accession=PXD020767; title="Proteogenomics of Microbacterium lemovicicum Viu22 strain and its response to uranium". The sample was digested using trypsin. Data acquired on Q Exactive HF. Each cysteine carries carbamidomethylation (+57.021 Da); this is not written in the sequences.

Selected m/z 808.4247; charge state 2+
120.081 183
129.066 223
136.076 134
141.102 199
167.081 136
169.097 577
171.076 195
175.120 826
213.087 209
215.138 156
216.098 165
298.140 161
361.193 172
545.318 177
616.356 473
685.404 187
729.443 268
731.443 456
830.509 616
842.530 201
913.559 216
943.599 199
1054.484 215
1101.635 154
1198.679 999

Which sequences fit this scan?
GASDSPSTALLAAWLR
Estimated confidence: almost certain
Close rivals: none found

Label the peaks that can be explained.
y1 (175.120), y4 (545.318), y5 (616.356), y6 (729.443), y7 (842.530), y8 (913.559), y10 (1101.635), y11 (1198.679), b2 (129.066), b3 (216.098)

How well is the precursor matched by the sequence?
The calculated m/z comes out at 808.4256, for an error of -1.1 ppm.

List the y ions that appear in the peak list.
y1, y4, y5, y6, y7, y8, y10 and y11.